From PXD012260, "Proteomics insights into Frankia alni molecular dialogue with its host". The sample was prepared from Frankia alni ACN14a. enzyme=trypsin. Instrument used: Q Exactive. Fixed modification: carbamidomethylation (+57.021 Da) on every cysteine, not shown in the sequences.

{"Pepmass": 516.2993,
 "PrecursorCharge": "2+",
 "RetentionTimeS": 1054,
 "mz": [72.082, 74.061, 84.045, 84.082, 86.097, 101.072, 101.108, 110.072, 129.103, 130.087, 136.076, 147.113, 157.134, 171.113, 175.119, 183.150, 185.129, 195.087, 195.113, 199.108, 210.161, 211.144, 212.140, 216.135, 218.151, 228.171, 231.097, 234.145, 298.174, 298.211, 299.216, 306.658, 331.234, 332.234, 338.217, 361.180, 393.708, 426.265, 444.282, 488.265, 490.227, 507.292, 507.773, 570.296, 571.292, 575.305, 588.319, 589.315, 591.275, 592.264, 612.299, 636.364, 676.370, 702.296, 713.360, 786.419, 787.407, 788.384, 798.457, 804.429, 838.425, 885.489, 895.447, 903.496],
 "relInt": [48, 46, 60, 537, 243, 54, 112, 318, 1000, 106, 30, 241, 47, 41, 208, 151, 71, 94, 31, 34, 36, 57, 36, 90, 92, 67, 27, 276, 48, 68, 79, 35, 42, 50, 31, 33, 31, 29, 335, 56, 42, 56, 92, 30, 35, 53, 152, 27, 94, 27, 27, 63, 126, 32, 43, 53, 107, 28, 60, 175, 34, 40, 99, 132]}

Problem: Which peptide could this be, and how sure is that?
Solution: KVQTMPLSK (confident, 99%)

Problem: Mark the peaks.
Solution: y1 +K = 147.113 | y2 +S = 234.145 | y4 +PL = 444.282 | y6 +TM = 676.370 | y7 +Q = 804.429 | y8 +V = 903.496 | b2 +KV = 228.171 | b5 +QTM = 588.319 | b7 +PL = 798.457 | b8 +S = 885.489 | y1-H2O = 129.103 | y1-NH3 = 130.087 | y2-H2O = 216.135 | y7-H2O = 786.419 | y7-NH3 = 787.407 | b2-H2O = 210.161 | b2-NH3 = 211.144 | b3-H2O = 338.217 | b5-NH3 = 571.292 | a1 = 101.108 | p-H2O++ = 507.292 | V immonium = 72.082 | T immonium = 74.061 | Q-NH3 immonium = 84.045 | K-NH3 immonium = 84.082 | L/I immonium = 86.097 | Q immonium = 101.072

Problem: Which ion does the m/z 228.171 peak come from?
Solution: m/z 228.171 is due to b2, that is, the first 2 residues (KV), charge 1+.

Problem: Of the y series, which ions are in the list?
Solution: y1, y2, y4, y6, y7 and y8.

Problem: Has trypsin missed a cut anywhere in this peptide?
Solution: 1 skipped, after K1.